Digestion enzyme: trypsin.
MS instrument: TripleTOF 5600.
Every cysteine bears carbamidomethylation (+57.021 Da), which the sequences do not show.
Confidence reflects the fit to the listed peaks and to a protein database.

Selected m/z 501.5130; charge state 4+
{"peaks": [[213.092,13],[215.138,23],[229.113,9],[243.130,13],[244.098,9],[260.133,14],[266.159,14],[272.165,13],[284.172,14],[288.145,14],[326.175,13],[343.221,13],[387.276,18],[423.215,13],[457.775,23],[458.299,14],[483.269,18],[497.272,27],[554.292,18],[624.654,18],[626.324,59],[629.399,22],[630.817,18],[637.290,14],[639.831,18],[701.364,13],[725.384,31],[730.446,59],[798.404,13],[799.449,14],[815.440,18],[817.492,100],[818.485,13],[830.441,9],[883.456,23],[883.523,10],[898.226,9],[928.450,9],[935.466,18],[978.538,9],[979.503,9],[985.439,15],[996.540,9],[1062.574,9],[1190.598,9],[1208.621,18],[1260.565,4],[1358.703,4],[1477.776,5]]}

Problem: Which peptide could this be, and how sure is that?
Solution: IETWHKPDLGTVENVHK (confidence 99%)

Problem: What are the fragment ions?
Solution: 626.324 y5, 725.384 y6, 883.456 y8, 215.138 a2, 639.831 b11 2+, 630.817 b11-H2O 2+, 1208.621 y11, 266.159 y2-H2O, 284.172 y2, 243.130 b2, 326.175 b3-H2O, 830.441 y14 2+, 978.538 y9-H2O, 979.503 y9-NH3, 996.540 y9, 1190.598 y11-H2O

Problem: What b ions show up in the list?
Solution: b2 and b11.

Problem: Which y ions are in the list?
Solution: y2, y5, y6, y8, y9, y11 and y14.

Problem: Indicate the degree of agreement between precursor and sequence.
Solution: The m/z should be 501.5141 in theory, so the error is -2.2 ppm.

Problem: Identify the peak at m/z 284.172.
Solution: Assignment for m/z 284.172: y2, i.e. the last 2 residues (HK), charge 1+.